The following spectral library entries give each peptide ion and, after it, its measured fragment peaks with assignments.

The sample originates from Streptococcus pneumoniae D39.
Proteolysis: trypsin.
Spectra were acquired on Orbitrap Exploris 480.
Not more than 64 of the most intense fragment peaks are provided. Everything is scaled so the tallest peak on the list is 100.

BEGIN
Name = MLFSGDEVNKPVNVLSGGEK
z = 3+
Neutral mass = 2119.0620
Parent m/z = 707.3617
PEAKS
[169.134, 5],
[172.116, 27],
[191.118, 9],
[207.113, 6] (internal FS-CO),
[217.137, 100] (a2),
[219.113, 4],
[226.119, 7],
[227.384, 3],
[233.166, 4],
[235.109, 10] (internal FS),
[243.144, 9] (internal NK),
[245.132, 32] (b2),
[260.086, 4] (internal SGD),
[302.099, 6] (internal GDE),
[333.178, 3] (y3),
[349.157, 4],
[389.133, 8] (internal SGDE),
[390.198, 10] (y4),
[392.200, 5] (b3),
[404.228, 5],
[407.156, 4] (internal FSGD),
[460.205, 4] (y5-NH3),
[477.232, 15] (y5),
[487.251, 3],
[536.199, 4],
[540.285, 3],
[590.319, 17] (y6),
[593.768, 4],
[643.329, 3],
[670.881, 5] (y13 2+),
[671.702, 5],
[689.376, 9] (y7),
[689.694, 3],
[720.260, 3],
[725.029, 4],
[735.412, 5] (y14 2+),
[776.414, 5],
[792.919, 3] (y15 2+),
[793.411, 6],
[803.433, 9] (y8),
[809.378, 3],
[821.427, 17] (y16 2+),
[847.441, 5],
[853.417, 3],
[855.928, 4] (y17-H2O 2+),
[856.411, 4],
[864.945, 26] (y17 2+),
[877.414, 7],
[878.441, 9],
[879.447, 17],
[929.972, 7] (y18-NH3 2+),
[930.489, 6],
[938.476, 34] (y18 2+),
[977.466, 4],
[993.477, 4],
[994.487, 6],
[995.026, 4] (y19 2+),
[995.522, 9] (y19 2+ M+1),
[999.547, 70] (y10),
[1065.534, 8],
[1127.640, 12] (y11),
[1194.582, 5],
[1224.665, 5] (y12-NH3),
[1241.685, 19] (y12)
END
Reliability: firm

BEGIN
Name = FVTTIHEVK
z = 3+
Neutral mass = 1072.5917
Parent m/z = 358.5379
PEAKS
[120.081, 100] (Imm-F),
[129.102, 16] (y1-H2O),
[130.086, 12] (y1-NH3),
[147.113, 11] (y1),
[157.097, 4],
[173.128, 4],
[175.106, 5],
[187.144, 3],
[201.123, 5],
[203.103, 5],
[219.149, 22] (a2),
[227.384, 3],
[227.407, 3],
[246.181, 6] (y2),
[262.919, 3],
[263.903, 6],
[267.107, 5],
[271.976, 3],
[285.886, 3],
[286.009, 9],
[287.007, 19],
[288.008, 26],
[289.004, 6],
[296.924, 5],
[303.895, 3],
[304.878, 7],
[314.968, 3],
[322.887, 13],
[323.018, 4],
[324.985, 6],
[326.966, 3],
[328.981, 11],
[330.999, 5],
[336.901, 3],
[340.820, 13],
[340.865, 3],
[340.898, 4],
[341.018, 63],
[341.880, 3],
[343.001, 7],
[344.975, 18],
[361.026, 14],
[365.894, 3],
[366.176, 3] (internal HEV),
[372.904, 3],
[373.043, 5],
[375.224, 3] (y3),
[376.074, 5],
[380.189, 5] (internal IHE),
[398.859, 4],
[399.059, 24],
[414.233, 7] (y7 2+),
[415.230, 3],
[453.244, 3] (internal TTIH),
[512.283, 17] (y4),
[582.286, 4],
[583.281, 3],
[625.371, 13] (y5),
[681.354, 3],
[682.372, 3],
[726.418, 10] (y6),
[764.765, 3],
[827.454, 5] (y7),
[828.469, 4]
END
Reliability: firm

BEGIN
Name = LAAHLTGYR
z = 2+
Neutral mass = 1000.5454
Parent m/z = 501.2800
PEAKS
[110.071, 39] (Imm-H),
[112.087, 9] (Imm-R-NH3),
[115.087, 3],
[120.081, 25],
[129.102, 5],
[136.076, 7] (Imm-Y),
[144.266, 3],
[157.134, 18] (a2),
[166.061, 3],
[171.565, 3],
[172.907, 3],
[175.119, 17] (y1),
[181.108, 13] (internal AH-CO),
[185.128, 24] (b2),
[187.145, 3],
[199.180, 10],
[209.103, 21] (internal AH),
[223.155, 7] (internal HL-CO),
[227.402, 9],
[251.150, 7] (internal HL),
[280.140, 7] (internal AAH),
[298.596, 8],
[313.601, 12],
[322.187, 4] (internal AHL),
[328.073, 7],
[328.574, 10],
[335.595, 10],
[357.606, 4],
[365.231, 12] (a4),
[373.701, 67] (y6 2+),
[373.757, 6],
[393.225, 8] (b4),
[395.206, 12] (y3),
[409.216, 17] (y7 2+),
[422.077, 5],
[444.737, 21] (y8 2+),
[478.312, 7],
[496.251, 63] (y4),
[513.336, 4],
[546.300, 4],
[591.333, 5],
[609.335, 100] (y5),
[609.461, 6],
[746.395, 35] (y6),
[776.378, 18],
[817.430, 34] (y7),
[823.187, 4],
[841.195, 5],
[888.466, 10] (y8)
END
Reliability: firm